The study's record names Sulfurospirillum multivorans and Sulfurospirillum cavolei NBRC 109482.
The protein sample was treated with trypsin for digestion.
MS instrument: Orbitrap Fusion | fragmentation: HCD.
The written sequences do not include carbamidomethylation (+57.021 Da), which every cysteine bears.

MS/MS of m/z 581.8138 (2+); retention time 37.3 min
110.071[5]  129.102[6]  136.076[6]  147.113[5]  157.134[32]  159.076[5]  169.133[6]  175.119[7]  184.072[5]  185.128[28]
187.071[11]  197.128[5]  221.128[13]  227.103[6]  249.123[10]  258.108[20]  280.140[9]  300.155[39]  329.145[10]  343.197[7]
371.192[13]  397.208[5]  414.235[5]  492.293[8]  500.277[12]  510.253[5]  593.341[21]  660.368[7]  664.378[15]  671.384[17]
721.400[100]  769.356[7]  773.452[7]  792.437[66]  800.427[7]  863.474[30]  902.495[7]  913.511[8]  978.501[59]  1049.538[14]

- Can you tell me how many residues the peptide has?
  Residues: 12.

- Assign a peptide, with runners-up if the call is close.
  - LADAAGATFVAR 99%

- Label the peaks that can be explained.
  a2 (157.134); int(AD-CO) (159.076); y1 (175.119); b2 (185.128); int(AD) (187.071); int(TF-CO) (221.128); int(TF) (249.123); int(ADA) (258.108); b3 (300.155); int(ADAA) (329.145); a4 (343.197); b4 (371.192); y4 (492.293); y5 (593.341); y6 (664.378); y7 (721.400); y8 (792.437); y9 (863.474); y10 (978.501); y11 (1049.538)

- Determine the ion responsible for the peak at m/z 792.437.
  m/z 792.437: y8, the last 8 residues (AGATFVAR), charge 1+.